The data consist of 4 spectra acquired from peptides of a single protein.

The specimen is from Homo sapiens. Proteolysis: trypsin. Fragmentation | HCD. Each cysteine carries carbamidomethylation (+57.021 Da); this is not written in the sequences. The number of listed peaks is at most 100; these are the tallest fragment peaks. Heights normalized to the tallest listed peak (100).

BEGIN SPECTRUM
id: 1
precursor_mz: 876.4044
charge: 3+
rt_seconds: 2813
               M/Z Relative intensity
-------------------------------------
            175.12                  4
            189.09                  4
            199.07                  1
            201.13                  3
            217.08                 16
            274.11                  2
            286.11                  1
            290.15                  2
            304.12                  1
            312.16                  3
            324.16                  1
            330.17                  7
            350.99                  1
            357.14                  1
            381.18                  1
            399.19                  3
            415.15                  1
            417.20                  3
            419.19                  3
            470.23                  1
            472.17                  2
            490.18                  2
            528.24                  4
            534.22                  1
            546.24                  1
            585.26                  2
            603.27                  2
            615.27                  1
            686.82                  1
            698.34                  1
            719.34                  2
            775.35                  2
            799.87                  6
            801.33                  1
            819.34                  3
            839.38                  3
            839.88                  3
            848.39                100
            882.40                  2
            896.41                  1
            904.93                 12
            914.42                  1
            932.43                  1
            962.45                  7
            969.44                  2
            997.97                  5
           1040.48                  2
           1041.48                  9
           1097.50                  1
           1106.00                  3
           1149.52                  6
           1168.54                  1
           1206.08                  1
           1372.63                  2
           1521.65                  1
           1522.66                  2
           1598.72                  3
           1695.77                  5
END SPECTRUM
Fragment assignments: 175.12 = y1 +R | 290.15 = y2 +D | 419.19 = y3 +E | 534.22 = y4 +D | 719.34 = y6 +GK | 882.40 = y7 +Y | 969.44 = y8 +S | 1040.48 = y9 +A | 1168.54 = y10 +Q | 1372.63 = y12 +GF | 686.82 = y12++ | 1598.72 = y14 +PE | 799.87 = y14++ | 1695.77 = y15 +P | 848.39 = y15++ | 904.93 = y16++ +L | 962.45 = y17++ +D | 997.97 = y18++ +A | 1041.48 = y19++ +S | 1106.00 = y20++ +E | 1149.52 = y21++ +S | 1206.08 = y22++ +L | 217.08 = b2 +SE | 330.17 = b3 +L | 417.20 = b4 +S | 546.24 = b5 +E | 819.34 = b8 +SAD | 932.43 = b9 +L | 839.38 = y15-H2O++ | 839.88 = y15-NH3++ | 896.41 = y16-NH3++ | 199.07 = b2-H2O | 312.16 = b3-H2O | 399.19 = b4-H2O | 528.24 = b5-H2O | 615.27 = b6-H2O | 801.33 = b8-H2O | 914.42 = b9-H2O | 189.09 = a2 | 201.13 = internal LS | 274.11 = internal SAD | 286.11 = internal SES-H2O | 304.12 = internal SES | 324.16 = internal PPE | 381.18 = internal PPEG
Putative IDs:
1. SELSESADLPPEGFQASYGKDEDR (prob. 99%)

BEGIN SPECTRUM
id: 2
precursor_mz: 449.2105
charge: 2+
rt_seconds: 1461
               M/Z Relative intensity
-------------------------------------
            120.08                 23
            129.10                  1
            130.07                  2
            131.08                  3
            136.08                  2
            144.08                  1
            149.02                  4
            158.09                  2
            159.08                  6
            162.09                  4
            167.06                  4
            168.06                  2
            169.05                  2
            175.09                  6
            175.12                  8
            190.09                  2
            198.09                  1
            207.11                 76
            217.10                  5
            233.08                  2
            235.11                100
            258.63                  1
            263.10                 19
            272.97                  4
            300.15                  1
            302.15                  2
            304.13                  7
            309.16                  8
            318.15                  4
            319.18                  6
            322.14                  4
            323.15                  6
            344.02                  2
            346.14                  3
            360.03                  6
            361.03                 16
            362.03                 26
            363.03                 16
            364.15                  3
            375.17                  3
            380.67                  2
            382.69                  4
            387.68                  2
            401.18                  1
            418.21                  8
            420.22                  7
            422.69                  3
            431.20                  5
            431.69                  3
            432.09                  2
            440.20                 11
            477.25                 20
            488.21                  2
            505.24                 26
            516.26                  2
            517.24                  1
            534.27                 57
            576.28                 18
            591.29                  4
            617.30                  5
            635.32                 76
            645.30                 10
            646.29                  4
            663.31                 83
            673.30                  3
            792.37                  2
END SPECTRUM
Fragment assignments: 175.12 = y1 +R | 319.18 = y3 +GS | 420.22 = y4 +T | 477.25 = y5 +G | 534.27 = y6 +G | 635.32 = y7 +T | 263.10 = b2 +DF | 364.15 = b3 +T | 158.09 = y1-NH3 | 302.15 = y3-NH3 | 516.26 = y6-H2O | 517.24 = y6-NH3 | 258.63 = y6-H2O++ | 617.30 = y7-H2O | 309.16 = y7-H2O++ | 382.69 = y8-H2O++ | 346.14 = b3-H2O | 235.11 = a2 | 440.20 = parent-H2O++ | 131.08 = internal TG-CO | 159.08 = internal TG | 120.08 = immonium F
Putative IDs:
1. DFTGGTGSR (prob. 99%)

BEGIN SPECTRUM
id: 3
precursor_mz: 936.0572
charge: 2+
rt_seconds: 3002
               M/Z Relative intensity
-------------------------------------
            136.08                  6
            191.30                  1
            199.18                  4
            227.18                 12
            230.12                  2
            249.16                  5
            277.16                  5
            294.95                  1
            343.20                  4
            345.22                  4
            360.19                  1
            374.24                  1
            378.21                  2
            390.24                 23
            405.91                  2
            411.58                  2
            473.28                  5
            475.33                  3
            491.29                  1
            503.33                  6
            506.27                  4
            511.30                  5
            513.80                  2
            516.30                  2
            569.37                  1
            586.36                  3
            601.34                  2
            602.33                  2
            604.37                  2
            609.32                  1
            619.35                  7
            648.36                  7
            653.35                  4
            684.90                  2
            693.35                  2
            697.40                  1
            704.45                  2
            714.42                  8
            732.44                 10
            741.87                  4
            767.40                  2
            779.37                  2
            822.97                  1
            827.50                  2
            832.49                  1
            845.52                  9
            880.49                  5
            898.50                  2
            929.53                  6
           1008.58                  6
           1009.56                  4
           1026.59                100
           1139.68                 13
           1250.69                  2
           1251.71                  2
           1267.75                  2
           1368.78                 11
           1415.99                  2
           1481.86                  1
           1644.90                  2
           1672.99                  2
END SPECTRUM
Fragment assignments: 374.24 = y3 +NLK | 511.30 = y4 +H | 648.36 = y5 +H | 832.49 = y7 +AL | 929.53 = y8 +P | 1026.59 = y9 +P | 513.80 = y9++ | 1139.68 = y10 +L | 1267.75 = y11 +Q | 1368.78 = y12 +T | 684.90 = y12++ | 1481.86 = y13 +I | 1644.90 = y14 +Y | 822.97 = y14++ | 227.18 = b2 +II | 390.24 = b3 +Y | 503.33 = b4 +I | 604.37 = b5 +T | 732.44 = b6 +Q | 845.52 = b7 +L | 1009.56 = y9-NH3 | 1250.69 = y11-NH3 | 586.36 = b5-H2O | 714.42 = b6-H2O | 827.50 = b7-H2O | 199.18 = a2 | 475.33 = a4 | 230.12 = internal TQ | 249.16 = internal IY-CO | 277.16 = internal IY | 343.20 = internal ITQ | 360.19 = internal YIT-H2O | 378.21 = internal YIT | 491.29 = internal IYIT | 506.27 = internal YITQ | 516.30 = internal PPALH | 653.35 = internal PPALHH | 136.08 = immonium Y
Putative IDs:
1. IIYITQLPPALHHNLK (prob. 99%)

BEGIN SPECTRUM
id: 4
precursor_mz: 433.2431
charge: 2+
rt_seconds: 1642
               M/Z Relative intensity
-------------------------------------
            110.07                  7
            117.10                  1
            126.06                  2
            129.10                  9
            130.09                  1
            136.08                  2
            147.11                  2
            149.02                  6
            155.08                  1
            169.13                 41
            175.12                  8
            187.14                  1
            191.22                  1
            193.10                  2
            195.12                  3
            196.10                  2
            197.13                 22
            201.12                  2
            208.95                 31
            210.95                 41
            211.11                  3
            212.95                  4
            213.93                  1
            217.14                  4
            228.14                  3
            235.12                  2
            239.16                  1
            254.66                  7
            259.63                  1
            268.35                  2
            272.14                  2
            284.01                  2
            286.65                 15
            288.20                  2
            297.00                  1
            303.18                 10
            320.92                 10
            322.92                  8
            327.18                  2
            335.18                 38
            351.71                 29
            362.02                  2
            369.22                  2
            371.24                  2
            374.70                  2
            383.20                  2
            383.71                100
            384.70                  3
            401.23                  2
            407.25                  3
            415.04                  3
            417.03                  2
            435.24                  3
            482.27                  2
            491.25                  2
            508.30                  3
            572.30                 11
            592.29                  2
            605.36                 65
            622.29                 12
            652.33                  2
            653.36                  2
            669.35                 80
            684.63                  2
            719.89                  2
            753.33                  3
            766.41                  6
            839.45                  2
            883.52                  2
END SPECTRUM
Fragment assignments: 175.12 = y1 +R | 288.20 = y2 +L | 435.24 = y3 +M(ox) | 572.30 = y4 +H | 286.65 = y4++ | 669.35 = y5 +P | 335.18 = y5++ | 766.41 = y6 +P | 383.71 = y6++ | 197.13 = b2 +VP | 371.24 = y3-CH4SO | 508.30 = y4-CH4SO | 254.66 = y4-CH4SO++ | 605.36 = y5-CH4SO | 652.33 = y5-NH3 | 303.18 = y5-CH4SO++ | 351.71 = y6-CH4SO++ | 169.13 = a2 | 195.12 = internal PP | 235.12 = internal PH | 110.07 = immonium H
Putative IDs:
1. VPPHM(ox)LR (prob. 99%)

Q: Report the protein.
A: Serine/threonine-protein kinase Nek10 (NEK10, Q6ZWH5).

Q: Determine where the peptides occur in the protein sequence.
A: SELSESADLPPEGFQASYGKDEDR (855-878), DFTGGTGSR (945-953), VPPHMLR (967-973), IIYITQLPPALHHNLK (1042-1057).

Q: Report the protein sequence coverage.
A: 5% (56 of 1172 residues).